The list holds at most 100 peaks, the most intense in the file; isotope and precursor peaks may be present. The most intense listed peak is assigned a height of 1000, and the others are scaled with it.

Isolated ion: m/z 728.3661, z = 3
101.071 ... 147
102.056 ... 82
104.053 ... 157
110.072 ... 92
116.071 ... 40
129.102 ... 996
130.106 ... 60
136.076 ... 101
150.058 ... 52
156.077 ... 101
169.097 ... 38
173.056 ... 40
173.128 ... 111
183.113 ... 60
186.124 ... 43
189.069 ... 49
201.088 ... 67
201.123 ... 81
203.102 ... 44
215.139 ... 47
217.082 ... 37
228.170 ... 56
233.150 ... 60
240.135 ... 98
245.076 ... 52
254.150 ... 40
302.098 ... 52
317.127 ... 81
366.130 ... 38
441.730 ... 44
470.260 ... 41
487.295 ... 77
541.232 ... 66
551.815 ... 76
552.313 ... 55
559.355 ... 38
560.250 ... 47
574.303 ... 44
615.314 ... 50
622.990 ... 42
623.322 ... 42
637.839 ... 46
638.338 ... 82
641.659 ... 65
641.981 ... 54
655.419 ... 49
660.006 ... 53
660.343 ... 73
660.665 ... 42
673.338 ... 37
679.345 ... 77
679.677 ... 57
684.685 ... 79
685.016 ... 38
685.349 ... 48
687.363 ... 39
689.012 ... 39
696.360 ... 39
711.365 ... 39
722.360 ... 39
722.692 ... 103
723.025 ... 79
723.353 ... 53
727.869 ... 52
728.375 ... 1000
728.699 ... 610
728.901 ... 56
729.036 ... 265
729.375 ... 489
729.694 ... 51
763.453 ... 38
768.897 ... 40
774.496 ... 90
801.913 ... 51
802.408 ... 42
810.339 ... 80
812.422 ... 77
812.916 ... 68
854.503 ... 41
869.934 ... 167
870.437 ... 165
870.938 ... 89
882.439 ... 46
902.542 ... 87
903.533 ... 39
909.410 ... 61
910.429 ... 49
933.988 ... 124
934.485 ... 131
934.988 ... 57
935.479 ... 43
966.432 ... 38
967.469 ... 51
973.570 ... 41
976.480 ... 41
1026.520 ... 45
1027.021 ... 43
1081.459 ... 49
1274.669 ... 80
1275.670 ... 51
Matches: {"MGQKDSYVGDEAQSKRGILT": "99%"}
Chemical formula: C91H151N27O33S; Precursor error: +3.5 ppm; Share of listed intensity explained: 35%; Cleavages seen: 14 of 19; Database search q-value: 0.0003
Peak assignments: 869.934: y16++ | 870.437: y16++ isotope | 104.053: immonium M | 101.071: immonium Q | 934.485: y17++ isotope | 933.988: y17++ | 722.692: p-NH3+++ | 136.076: immonium Y | 870.938: y16++ 2nd isotope | 902.542: y8 | 102.056: y1-H2O | 317.127: b3 | 810.339: b7 | 1274.669: y12 | 684.685: y19+++ | 723.025: p-NH3+++ isotope | 487.295: y9++ | 812.422: y15++ | 551.815: y10++ | 541.232: b10++ | 909.410: b8 | 233.150: y2 | 934.988: y17++ 2nd isotope | 552.313: y10++ isotope | 723.353: p-NH3+++ 2nd isotope | 302.098: internal GDE | 1275.670: y12 isotope | 967.469: b18-NH3++ | 189.069: b2 | 910.429: b17-H2O++ | 1081.459: b10 | 685.349: y19+++ 2nd isotope | 215.139: y2-H2O | 560.250: b5 | 637.839: y12++ | 1026.520: y19++ | 1027.021: y19++ isotope | 623.322: y17+++ isotope | 622.990: y17+++ | 973.570: y9 | 768.897: y14++ | 722.360: p-H2O+++ | 687.363: y13++ | 966.432: b9 | 559.355: y5 | 366.130: internal DSY | 685.016: y19+++ isotope

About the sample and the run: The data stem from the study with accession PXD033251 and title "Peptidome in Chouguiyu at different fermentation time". In terms of species, the sample is from Siniperca chuatsi. Sample details: material: fermented fish (Chouguiyu); treatment: spontaneous fermentation; time: 8 days fermentation; extract: peptide extract (0.01 M HCl, ethanol deproteinised). The analysis was done without digesting the sample with a protease. Fragment spectra were generated by HCD and measured on Q Exactive HF.